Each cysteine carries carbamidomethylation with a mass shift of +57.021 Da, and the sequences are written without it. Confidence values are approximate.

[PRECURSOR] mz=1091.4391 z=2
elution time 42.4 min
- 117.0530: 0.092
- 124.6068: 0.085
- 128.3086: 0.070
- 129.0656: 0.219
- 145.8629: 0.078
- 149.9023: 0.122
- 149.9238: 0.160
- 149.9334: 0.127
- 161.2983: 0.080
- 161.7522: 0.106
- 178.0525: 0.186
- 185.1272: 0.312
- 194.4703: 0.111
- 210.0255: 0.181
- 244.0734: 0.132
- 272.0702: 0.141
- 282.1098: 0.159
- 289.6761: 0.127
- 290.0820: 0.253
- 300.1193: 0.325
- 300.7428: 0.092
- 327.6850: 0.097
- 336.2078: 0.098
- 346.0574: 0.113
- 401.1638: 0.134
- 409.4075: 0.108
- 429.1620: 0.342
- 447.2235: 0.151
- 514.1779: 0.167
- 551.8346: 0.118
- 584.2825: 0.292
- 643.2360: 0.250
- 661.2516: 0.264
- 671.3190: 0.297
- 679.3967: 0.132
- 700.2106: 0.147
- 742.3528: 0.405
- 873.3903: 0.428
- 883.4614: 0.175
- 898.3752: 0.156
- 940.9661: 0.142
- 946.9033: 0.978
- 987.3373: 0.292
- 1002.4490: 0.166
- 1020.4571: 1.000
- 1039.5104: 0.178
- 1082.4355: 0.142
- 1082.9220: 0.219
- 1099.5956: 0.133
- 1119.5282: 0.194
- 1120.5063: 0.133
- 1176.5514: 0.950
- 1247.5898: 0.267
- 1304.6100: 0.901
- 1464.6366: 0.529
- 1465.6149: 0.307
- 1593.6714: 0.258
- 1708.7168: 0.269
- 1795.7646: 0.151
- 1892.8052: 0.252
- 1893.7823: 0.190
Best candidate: ECPSDECGAGVFMASHFDR[Label:13C(6)15N(4)] [very strong, 99%]
Modifications: a heavy SILAC label on R19
Monoisotopic mass: 2180.8589 Da
Mass error: +2.2 ppm
Explained intensity: 66%
Bonds covered: 16 of 18
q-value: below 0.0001
Residues whose order the peaks leave open: E1-C2, F17-D18
Ions assigned: 185.1272: y(1), 447.2235: y(3), 584.2825: y(4), 671.3190: y(5), 742.3528: y(6), 873.3903: y(7), 1020.4571: y(8), 1119.5282: y(9), 1176.5514: y(10), 1247.5898: y(11), 1304.6100: y(12), 1464.6366: y(13), 1593.6714: y(14), 1708.7168: y(15), 1795.7646: y(16), 898.3752: y(16)^2, 1892.8052: y(17), 946.9033: y(17)^2, 290.0820: b(2), 1002.4490: y(8)-H2O, 272.0702: b(2)-H2O, 1082.4355: prec-H2O^2, 1082.9220: prec-NH3^2, 129.0656: int GA, 282.1098: int PSD-H2O, 300.1193: int PSD, 429.1620: int PSDE

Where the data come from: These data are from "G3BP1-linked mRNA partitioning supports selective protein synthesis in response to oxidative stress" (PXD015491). Source species: Homo sapiens. The protease used was trypsin. Instrument used: Orbitrap Fusion Lumos. Fragmentation used: HCD.